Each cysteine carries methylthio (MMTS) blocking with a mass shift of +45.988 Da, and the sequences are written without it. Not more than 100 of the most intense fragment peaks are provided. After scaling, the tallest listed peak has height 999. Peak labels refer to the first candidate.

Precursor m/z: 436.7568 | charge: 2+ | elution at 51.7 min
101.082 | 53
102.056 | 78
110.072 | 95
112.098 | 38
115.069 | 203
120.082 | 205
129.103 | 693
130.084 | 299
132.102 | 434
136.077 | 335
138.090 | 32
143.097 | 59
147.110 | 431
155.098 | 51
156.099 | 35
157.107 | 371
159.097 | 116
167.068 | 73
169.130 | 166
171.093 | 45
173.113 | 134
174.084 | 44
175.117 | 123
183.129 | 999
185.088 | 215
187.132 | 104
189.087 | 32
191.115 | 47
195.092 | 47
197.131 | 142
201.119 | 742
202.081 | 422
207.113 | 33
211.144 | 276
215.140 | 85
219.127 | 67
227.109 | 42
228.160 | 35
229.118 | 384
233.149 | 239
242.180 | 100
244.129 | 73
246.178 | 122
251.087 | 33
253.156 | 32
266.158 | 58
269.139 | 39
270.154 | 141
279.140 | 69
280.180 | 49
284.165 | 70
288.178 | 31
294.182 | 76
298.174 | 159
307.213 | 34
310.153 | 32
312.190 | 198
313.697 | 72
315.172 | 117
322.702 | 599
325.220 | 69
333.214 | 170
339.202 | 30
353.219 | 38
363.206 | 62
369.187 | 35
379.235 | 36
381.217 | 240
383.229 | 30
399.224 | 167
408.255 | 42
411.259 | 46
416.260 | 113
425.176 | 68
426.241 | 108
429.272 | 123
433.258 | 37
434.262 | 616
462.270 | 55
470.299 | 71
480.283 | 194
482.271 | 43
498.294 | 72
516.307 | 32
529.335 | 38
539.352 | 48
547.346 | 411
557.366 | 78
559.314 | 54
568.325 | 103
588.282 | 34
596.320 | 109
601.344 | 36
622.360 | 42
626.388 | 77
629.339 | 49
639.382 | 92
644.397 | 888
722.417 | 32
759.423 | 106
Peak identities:
- 147.11: y1
- 246.18: y2
- 333.21: y3
- 434.26: y4
- 547.35: y5
- 644.40: y6
- 322.70: y6^2+
- 759.42: y7
- 229.12: b2
- 129.10: y1-H2O
- 130.08: y1-NH3
- 529.34: y5-H2O
- 626.39: y6-H2O
- 313.70: y6-H2O^2+
- 298.17: a3
- 294.18: internal PLT-H2O
- 312.19: internal PLT
- 399.22: internal PLTS
- 498.29: internal PLTSV
Rank 1: LDPLTSVK
Certainty: 99%
Calculated monoisotopic mass: 871.5015 Da | Matched intensity: 38% | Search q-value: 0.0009 | Protein: Mitochondrial outer membrane protein porin of 34 kDa (P42055) | Organism: Solanum tuberosum | Measured neutral mass: 871.499 Da

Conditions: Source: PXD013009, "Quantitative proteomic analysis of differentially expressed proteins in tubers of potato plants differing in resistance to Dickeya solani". Sample from Solanum tuberosum. Sample conditions: material: tuber tissue. Digested with trypsin. The measurements were made on Q Exactive.